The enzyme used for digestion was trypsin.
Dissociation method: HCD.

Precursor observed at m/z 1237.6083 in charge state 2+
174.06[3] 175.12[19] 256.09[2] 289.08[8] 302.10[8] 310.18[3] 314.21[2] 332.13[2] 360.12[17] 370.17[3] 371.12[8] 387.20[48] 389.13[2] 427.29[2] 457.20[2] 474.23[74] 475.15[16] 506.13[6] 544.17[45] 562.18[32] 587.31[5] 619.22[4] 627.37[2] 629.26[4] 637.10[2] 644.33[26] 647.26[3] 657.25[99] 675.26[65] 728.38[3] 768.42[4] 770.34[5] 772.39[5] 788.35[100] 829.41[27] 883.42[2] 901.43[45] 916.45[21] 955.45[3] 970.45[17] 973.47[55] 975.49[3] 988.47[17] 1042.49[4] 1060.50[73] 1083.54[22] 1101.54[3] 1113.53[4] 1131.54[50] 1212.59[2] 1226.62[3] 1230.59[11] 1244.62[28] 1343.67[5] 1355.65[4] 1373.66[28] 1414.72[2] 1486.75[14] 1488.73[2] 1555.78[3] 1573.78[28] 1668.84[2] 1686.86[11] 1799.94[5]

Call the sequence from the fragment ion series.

Precursor m/z 1237.6083 at 2+ works out to 2473.202 Da neutral mass.

Here is the y series, read from the C-terminus and starting from water plus a proton (19.018):
y1 175.12: +156.10 = R
y3 387.20: +212.08 = possibly D + P (order not shown)
y4 474.23: +87.03 = S
y5 587.31: +113.08 = L/I
y6 644.33: +57.02 = G
y7 772.39: +128.06 = Q
y8 829.41: +57.02 = G
y9 916.45: +87.04 = S
y10 973.47: +57.02 = G
y11 1060.50: +87.03 = S
y12 1131.54: +71.04 = A
y13 1244.62: +113.08 = L/I
y14 1373.66: +129.04 = E
y15 1486.75: +113.09 = L/I
y16 1573.78: +87.03 = S
y17 1686.86: +113.08 = L/I
y18 1799.94: +113.08 = L/I
The gap from the last y ion to the whole peptide (MH+) is 674.27, which corresponds to a gap that this step does not resolve

From the N-terminus, the b series, with one proton (1.007) as its origin:
b1 174.06: +173.05 = M with the terminal +42.01
b2 289.08: +115.02 = D
b3 360.12: +71.04 = A
b4 475.15: +115.03 = D
b5 562.18: +87.03 = S
b6 675.26: +113.08 = L/I
b7 788.35: +113.09 = L/I
b8 901.43: +113.08 = L/I
b9 988.47: +87.04 = S
b10 1101.54: +113.07 = L/I
b11 1230.59: +129.05 = E
b12 1343.67: +113.08 = L/I
b13 1414.72: +71.05 = A

Together the steps give (ac)-MDADSLLLSLELASGSGQGLS(212.08 Da)R, with each open stretch written as its mass. L = Leu or Ile.

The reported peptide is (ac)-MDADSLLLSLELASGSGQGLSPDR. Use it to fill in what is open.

212.08 Da is PD, whose residues add up to 212.080.
Calculated mass 2473.201 Da; observed 2473.202 Da.

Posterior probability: 99%
Ions assigned: b1 (174.06); y1 (175.12); b2 (289.08); internal DAD (302.10); internal SLL (314.21); a3 (332.13); b3 (360.12); y3-NH3 (370.17); y3 (387.20); internal DADS (389.13); internal SLLL (427.29); y4-NH3 (457.20); y4 (474.23); b4 (475.15); b5-H2O (544.17); b5 (562.18); y5 (587.31); y6 (644.33); b6-H2O (657.25); b6 (675.26); b7-H2O (770.34); y7 (772.39); b7 (788.35); y8 (829.41); b8-H2O (883.42); b8 (901.43); y9 (916.45); y10-H2O (955.45); b9-H2O (970.45); y10 (973.47); b9 (988.47); y11-H2O (1042.49); y11 (1060.50); b10-H2O (1083.54); b10 (1101.54); y12-H2O (1113.53); y12 (1131.54); b11 (1230.59); y13 (1244.62); b12 (1343.67); y14-H2O (1355.65); y14 (1373.66); b13 (1414.72); y15 (1486.75); y16-H2O (1555.78); y16 (1573.78); y17-H2O (1668.84); y17 (1686.86); y18 (1799.94)